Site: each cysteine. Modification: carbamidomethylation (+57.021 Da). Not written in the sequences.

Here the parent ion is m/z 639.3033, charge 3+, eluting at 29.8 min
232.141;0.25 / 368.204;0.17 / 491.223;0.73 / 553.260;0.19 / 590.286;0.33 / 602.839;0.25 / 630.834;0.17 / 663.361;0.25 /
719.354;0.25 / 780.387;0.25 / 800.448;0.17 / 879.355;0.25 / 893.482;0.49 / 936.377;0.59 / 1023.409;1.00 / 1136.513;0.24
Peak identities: 1023.409 (y10), 491.223 (y5), 936.377 (y9), 893.482 (b9), 590.286 (y6), 232.141 (y2), 780.387 (b8), 879.355 (y8), 1136.513 (y11)
Peptide candidates:
1) GGSHTIQVISGCEVGSDGR	90%
Elemental formula: C76H126N26O30S
Calculated mass: 1914.8854 Da
Intensity explained: 74%
Cleavages seen: 7 of 18
Precursor neutral mass: 1914.888 Da
Order taken from the database: G1-V8, C12-E13, G15-D17, G18-R19

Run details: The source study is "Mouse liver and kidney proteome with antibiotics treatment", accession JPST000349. The sample was prepared from Mus musculus. The sample: material: kidney. Enzyme: trypsin. The measurements were made on TripleTOF 5600.